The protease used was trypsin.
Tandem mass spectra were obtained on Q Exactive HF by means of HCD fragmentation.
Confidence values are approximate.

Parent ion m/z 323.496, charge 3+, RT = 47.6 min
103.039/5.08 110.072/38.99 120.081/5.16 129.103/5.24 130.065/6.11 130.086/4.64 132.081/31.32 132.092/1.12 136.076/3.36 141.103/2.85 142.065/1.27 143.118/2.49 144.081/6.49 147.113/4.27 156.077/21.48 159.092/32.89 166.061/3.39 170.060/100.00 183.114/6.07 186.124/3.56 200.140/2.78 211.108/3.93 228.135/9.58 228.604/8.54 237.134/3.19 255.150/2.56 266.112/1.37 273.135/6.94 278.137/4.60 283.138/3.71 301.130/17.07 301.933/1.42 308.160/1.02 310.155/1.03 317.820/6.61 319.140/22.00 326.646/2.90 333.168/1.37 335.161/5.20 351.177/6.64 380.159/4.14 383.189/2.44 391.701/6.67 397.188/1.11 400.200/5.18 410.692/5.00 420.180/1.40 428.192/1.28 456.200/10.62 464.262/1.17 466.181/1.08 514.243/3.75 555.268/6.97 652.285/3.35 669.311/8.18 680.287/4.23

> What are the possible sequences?
1) WLNVHYH (almost certain, 99%)

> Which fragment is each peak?
156.077 y1; 319.140 y2; 456.200 y3; 228.604 y3++; 555.268 y4; 278.137 y4++; 669.311 y5; 335.161 y5++; 391.701 y6++; 301.130 y2-H2O; 652.285 y5-NH3; 326.646 y5-NH3++; 383.189 y6-NH3++; 397.188 b3-NH3; 317.820 precursor-NH3+++; 351.177 internal NVH; 400.200 internal VHY; 464.262 internal LNVH; 514.243 internal NVHY; 110.072 imm. H; 136.076 imm. Y; 159.092 imm. W

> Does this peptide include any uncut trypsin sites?
No missed sites.

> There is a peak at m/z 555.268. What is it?
Ion y4 is the peak at m/z 555.268: the last 4 residues (VHYH), charge 1+.

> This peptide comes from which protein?
Calcium/calmodulin-dependent protein kinase type II subunit gamma (Camk2g, Q923T9), residues 513 to 519.